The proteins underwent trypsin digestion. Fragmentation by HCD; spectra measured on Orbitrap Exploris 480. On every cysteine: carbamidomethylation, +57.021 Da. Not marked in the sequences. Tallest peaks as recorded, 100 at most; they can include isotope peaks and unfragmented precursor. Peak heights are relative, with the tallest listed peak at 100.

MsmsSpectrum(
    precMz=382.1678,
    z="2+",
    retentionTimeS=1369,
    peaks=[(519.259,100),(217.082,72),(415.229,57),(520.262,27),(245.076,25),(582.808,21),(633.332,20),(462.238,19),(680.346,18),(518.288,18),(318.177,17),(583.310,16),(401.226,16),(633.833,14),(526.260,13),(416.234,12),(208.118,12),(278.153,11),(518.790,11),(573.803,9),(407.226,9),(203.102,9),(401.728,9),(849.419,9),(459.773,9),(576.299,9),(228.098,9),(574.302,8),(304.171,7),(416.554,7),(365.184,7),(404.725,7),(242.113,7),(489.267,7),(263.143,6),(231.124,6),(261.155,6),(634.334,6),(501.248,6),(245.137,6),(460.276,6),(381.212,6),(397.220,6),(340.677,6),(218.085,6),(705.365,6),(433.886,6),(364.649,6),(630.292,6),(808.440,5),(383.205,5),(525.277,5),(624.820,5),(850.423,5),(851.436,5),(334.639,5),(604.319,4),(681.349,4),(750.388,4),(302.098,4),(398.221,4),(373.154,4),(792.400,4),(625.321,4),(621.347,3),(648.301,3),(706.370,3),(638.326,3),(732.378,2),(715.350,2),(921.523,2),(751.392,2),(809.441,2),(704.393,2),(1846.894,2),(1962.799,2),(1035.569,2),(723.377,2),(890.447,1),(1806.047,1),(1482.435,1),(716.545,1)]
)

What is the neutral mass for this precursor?
By the relation M = (m/z − 1.00728) × 2, M is 762.321 Da.

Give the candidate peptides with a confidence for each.
DEGPSMK 0.99

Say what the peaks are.
217.082 (a2), 218.085 (a2 isotope), 242.113 (internal GPS), 245.076 (b2), 278.153 (y2), 302.098 (b3), 365.184 (y3), 373.154 (internal GPSM), 462.238 (y4), 501.248 (y5-H2O), 519.259 (y5), 520.262 (y5 isotope), 630.292 (y6-H2O), 648.301 (y6)